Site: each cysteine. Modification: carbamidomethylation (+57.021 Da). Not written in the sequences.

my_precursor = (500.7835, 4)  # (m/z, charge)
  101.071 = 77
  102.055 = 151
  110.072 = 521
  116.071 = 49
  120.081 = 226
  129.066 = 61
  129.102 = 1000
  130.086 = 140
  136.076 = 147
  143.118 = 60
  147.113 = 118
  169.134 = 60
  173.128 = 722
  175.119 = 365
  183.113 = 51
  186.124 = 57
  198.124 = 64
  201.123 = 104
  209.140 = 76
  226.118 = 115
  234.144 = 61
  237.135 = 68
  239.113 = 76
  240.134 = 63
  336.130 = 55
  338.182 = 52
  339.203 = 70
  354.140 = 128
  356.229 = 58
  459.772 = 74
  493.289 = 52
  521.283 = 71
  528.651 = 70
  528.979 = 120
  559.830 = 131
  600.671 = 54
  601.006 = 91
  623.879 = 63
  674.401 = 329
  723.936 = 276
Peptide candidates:
- SLDTHVTKSLHSIIRHR (99%)
Mods: none
Error: -1.3 ppm
Explained intensity: 54%
Protein's organism: Homo sapiens
Neutral mass: 1999.105 Da
Peak annotations:
110.072  imm H
173.128  a2+
175.119  y1+
183.113  b2-H2O+
201.123  b2+
209.140  internal HV-CO
237.135  internal HV
239.113  internal TH
336.130  internal DTH-H2O
338.182  internal THV
354.140  internal DTH
459.772  y7++
528.651  y13+++
559.830  y9++
600.671  y15+++
601.006  y15+++ M+1
623.879  y10++
674.401  y11++
723.936  y12++

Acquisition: In terms of species, the sample is from Homo sapiens. Experimental condition: material: primary fibroblasts; treatment: interleukin 1-beta; extract: cytoplasmic fraction; method: Q Exactive, data-dependent, label-free. The peptides result from digestion with trypsin. Spectra were acquired by HCD fragmentation.